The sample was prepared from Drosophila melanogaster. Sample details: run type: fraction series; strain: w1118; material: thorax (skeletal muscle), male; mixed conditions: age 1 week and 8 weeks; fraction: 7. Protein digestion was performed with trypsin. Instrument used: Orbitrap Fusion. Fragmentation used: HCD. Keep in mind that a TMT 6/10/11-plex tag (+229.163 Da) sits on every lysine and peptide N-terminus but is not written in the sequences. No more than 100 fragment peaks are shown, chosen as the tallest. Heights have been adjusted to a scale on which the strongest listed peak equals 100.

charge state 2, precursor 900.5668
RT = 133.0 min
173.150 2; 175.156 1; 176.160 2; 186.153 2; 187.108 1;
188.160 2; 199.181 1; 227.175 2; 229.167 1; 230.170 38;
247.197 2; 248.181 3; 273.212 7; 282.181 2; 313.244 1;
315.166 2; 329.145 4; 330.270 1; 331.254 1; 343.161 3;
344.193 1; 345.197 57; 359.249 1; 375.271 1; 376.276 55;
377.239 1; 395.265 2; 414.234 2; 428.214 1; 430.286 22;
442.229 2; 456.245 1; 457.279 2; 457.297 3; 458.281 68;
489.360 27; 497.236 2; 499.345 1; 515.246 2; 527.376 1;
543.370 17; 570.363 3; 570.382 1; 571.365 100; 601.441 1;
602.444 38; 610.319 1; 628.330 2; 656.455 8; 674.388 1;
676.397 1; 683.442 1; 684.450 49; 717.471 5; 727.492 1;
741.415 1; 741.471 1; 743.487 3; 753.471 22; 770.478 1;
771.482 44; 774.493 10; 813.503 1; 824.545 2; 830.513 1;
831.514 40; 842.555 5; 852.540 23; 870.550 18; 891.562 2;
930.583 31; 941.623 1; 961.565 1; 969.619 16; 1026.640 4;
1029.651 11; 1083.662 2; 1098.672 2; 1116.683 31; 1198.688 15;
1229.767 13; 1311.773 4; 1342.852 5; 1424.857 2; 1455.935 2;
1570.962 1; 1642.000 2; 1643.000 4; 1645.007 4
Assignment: DLLISVVGGDIIK
Conf.: near certain, 99%
Runners-up: n/a
Modifications: only the fixed ones; Calculated mass: 1799.1174 Da; Intensity explained: 91%; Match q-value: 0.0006; From protein: Protein Obscurin (Obsc, A8DYP0); Protein positions: 3311-3323; Residues the ladder does not order: none
Peak annotations: 187.108 is int SV; 199.181 is int LL-CO; 227.175 is int LL; 230.170 is intact tag; 329.145 is int VGGD; 343.161 is int GGDI; 345.197 is b1; 359.249 is y1-NH3; 376.276 is y1; 430.286 is a2; 457.279 is y7-NH3 2+; 458.281 is b2; 489.360 is y2; 543.370 is a3; 571.365 is b3; 602.444 is y3; 656.455 is a4; 684.450 is b4; 717.471 is y4; 743.487 is a5; 753.471 is b5-H2O; 771.482 is b5; 774.493 is y5; 813.503 is y6-H2O; 831.514 is y6; 842.555 is a6; 852.540 is b6-H2O; 870.550 is b6; 891.562 is prec-H2O 2+; 930.583 is y7; 941.623 is a7; 969.619 is b7; 1026.640 is b8; 1029.651 is y8; 1083.662 is b9; 1098.672 is y9-H2O; 1116.683 is y9; 1198.688 is b10; 1229.767 is y10; 1311.773 is b11; 1342.852 is y11; 1424.857 is b12; 1455.935 is y12